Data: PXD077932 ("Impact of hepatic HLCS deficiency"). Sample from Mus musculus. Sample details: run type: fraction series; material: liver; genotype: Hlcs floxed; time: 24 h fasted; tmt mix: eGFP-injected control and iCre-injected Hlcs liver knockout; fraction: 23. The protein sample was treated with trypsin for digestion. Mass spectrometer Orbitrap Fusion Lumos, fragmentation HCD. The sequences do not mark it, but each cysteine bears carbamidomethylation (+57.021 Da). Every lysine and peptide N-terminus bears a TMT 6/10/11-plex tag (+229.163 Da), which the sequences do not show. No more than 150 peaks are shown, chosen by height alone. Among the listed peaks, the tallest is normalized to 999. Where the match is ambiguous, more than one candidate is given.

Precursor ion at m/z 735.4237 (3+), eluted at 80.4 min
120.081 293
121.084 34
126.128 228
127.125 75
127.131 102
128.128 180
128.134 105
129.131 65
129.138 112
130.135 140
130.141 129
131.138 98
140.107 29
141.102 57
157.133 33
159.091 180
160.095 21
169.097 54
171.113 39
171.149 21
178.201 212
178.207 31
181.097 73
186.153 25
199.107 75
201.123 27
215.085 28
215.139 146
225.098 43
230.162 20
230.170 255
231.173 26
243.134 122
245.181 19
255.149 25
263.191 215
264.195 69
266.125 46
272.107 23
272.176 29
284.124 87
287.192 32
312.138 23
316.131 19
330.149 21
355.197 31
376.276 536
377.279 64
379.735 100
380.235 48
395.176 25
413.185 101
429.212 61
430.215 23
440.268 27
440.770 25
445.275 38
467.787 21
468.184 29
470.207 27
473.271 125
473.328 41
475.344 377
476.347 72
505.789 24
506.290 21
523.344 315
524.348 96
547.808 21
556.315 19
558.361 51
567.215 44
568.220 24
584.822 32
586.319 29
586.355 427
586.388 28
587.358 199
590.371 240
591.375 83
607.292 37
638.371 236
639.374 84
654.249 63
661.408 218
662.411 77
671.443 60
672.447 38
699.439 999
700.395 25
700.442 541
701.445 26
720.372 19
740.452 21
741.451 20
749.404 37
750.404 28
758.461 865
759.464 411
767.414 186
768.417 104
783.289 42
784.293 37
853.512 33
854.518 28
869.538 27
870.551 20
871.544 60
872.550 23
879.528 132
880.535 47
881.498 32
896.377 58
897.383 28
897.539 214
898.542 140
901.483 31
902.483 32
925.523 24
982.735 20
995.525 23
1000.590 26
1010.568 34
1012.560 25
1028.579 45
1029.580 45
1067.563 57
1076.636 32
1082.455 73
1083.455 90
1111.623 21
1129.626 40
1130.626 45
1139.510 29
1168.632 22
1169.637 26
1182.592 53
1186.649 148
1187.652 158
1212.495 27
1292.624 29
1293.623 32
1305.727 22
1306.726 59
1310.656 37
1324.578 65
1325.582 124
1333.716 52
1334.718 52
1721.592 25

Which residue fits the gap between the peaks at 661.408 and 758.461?
Gap 97.053: proline (P), residue mass 97.053.

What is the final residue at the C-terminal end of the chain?
Lysine [K].

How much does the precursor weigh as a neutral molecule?
Applying (m/z − 1.00728) × 3 yields 2203.249 Da.

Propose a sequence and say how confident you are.
1. GWLLPTMTGFLPADVK: very strong

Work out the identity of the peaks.
- y1 +K, 376.28
- y2 +V, 475.34
- y3 +D, 590.37
- y4 +A, 661.41
- y5 +P, 758.46
- y5 2+, 379.74
- y6 +L, 871.54
- b1 +G, 287.19
- b2 +W, 473.27
- b3 +L, 586.36
- b4 +L, 699.44
- b6 +PT, 897.54
- b7 +M, 1028.58
- b8 +T, 1129.63
- b9 +G, 1186.65
- b10 +F, 1333.72
- y5-H2O, 740.45
- b6-H2O, 879.53
- b7-H2O, 1010.57
- b8-H2O, 1111.62
- b9-H2O, 1168.63
- a2, 445.28
- a3, 558.36
- a4, 671.44
- a7, 1000.59
- a10, 1305.73
- int. PA-CO, 141.10
- int. PA, 169.10
- int. PT-CO, 171.11
- int. PT-H2O, 181.10
- int. PT, 199.11
- int. PAD, 284.12
- int. PTM-H2O, 312.14
- int. PTM, 330.15
- Imm-F, 120.08
- Imm-W, 159.09
- intact tag, 230.17
- tag reporter, 126.13
- tag reporter, 127.13
- tag reporter, 127.13
- tag reporter, 128.13
- tag reporter, 128.13
- tag reporter, 129.13
- tag reporter, 129.14
- tag reporter, 130.14
- tag reporter, 130.14
- tag reporter, 131.14
- Imm-F iso1, 121.08
- Imm-W iso1, 160.10
- intact tag iso1, 231.17
- y1 iso1, 377.28
- y5 2+ iso1, 380.24
- y2 iso1, 476.35
- b3 iso1, 587.36
- y3 iso1, 591.38
- y4 iso1, 662.41
- a4 iso1, 672.45
- b4 iso1, 700.44
- b4 iso2, 701.45
- y5-H2O iso1, 741.45
- y5 iso1, 759.46
- y6 iso1, 872.55
- b6-H2O iso1, 880.54
- b6 iso1, 898.54
- b7 iso1, 1029.58
- b8 iso1, 1130.63
- b9-H2O iso1, 1169.64
- b9 iso1, 1187.65
- b10 iso1, 1334.72

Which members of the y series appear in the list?
y1, y2, y3, y4, y5 and y6.